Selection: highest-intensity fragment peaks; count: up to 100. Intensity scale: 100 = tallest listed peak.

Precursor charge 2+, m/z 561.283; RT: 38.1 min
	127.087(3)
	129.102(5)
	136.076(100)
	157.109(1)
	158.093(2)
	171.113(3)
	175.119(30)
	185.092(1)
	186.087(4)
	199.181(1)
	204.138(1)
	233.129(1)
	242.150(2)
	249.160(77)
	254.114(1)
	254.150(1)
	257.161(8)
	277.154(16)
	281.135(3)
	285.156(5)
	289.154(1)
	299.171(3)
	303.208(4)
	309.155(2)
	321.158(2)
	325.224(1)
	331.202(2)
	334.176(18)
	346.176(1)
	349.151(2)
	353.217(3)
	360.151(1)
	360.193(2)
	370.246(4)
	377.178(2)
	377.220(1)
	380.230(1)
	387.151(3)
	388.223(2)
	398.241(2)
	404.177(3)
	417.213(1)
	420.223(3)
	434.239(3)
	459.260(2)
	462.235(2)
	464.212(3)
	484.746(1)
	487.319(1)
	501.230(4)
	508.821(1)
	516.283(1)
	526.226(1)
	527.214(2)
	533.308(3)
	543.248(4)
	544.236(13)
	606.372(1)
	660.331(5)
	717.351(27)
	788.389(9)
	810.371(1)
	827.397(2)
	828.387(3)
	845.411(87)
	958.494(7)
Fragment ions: 136.076 -> imm Y, 845.411 -> y9, 249.160 -> a2, 175.119 -> y1, 717.351 -> y7, 334.176 -> b3, 277.154 -> b2, 544.236 -> y5-17, 788.389 -> y8, 958.494 -> y10, 660.331 -> y6, 285.156 -> int(GAGV), 186.087 -> int(GAG), 543.248 -> y5-18, 387.151 -> int(PSSD), 171.113 -> int(LG), 434.239 -> a5, 464.212 -> y4, 828.387 -> y9-17, 299.171 -> int(LGAG), 281.135 -> y5^2, 827.397 -> y9-18, 158.093 -> y1-17, 462.235 -> b5, 242.150 -> int(LGA), 377.178 -> y3, 360.151 -> y3-17, 254.150 -> int(GVP), 185.092 -> int(PS), 157.109 -> y1-18
Ranking: {"YLGAGVPSSDR": "99%"}
Monoisotopic mass: 1120.5513 Da
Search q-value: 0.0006
Protein: ubiquitinyl hydrolase 1 (PTSG_07883, F2UGL5)
Location: 1003-1013
Observed mass: 1120.551 Da
Order not shown by the fragments: S9-D10

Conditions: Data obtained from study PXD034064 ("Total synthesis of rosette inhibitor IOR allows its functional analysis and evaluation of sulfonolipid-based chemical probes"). The sample was digested using trypsin.